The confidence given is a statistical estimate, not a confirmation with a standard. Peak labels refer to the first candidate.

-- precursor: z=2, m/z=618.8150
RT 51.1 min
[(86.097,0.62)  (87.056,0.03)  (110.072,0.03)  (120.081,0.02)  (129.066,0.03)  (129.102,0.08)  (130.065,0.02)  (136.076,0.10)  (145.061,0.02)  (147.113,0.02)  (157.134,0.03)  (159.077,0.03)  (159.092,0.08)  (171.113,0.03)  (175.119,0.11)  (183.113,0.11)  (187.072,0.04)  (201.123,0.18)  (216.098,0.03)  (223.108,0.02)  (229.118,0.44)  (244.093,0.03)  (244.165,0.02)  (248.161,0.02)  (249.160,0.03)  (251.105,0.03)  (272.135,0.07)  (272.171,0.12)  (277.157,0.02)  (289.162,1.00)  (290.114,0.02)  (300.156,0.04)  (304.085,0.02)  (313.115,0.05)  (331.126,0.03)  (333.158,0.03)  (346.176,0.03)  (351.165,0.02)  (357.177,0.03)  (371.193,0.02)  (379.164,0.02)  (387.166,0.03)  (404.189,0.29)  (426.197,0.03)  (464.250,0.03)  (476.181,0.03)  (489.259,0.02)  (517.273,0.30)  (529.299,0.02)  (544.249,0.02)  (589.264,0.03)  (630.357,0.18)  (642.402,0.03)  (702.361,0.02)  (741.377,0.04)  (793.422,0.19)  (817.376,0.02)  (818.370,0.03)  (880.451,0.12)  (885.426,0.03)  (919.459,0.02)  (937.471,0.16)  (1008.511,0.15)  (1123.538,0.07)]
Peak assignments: y2 = 289.162, imm(L/I) = 86.097, b2 = 229.118, y4 = 517.273, y3 = 404.189, y6 = 793.422, y5 = 630.357, a2 = 201.123, y8 = 937.471, y9 = 1008.511, y7 = 880.451, y1 = 175.119, imm(Y) = 136.076, y10 = 1123.538, y2-NH3 = 272.135, b3 = 300.156, int DA = 187.072, b4 = 357.177, int DAGS = 331.126, int AG = 129.066, b6-H2O = 589.264, int DAG = 244.093, imm(N) = 87.056, int AGS = 216.098, int YI-CO = 249.160, int DA-CO = 159.077, y3-NH3 = 387.166, int SY = 251.105, b5-H2O = 426.197, int SY-CO = 223.108, int AGSY = 379.164, int GS = 145.061, y8-H2O = 919.459, int YI = 277.157
Interpretation: LDAGSYILN[Deamidated]NR - 0.99
Modifications: deamidation on N9
Calculated monoisotopic mass: 1235.6146 Da
Mass error: +0.7 ppm
Explained intensity: 81%
Cleavages seen: 10 of 10
Stretches of unproven order: none

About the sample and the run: Organism: Maribacter sp. MAR_2009_72. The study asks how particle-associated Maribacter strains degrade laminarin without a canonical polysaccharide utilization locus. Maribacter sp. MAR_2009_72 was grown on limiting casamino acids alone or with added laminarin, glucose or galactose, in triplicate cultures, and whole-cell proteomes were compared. The sample: strain: MAR_2009_72 (DSM 29384); material: cells; medium: HaHa_100V with 0.3 g/L casamino acids; treatment: galactose; dose: 2 g/L; time: harvest at OD600 0.25. The sample was digested using trypsin. Acquisition: HCD on Q Exactive HF.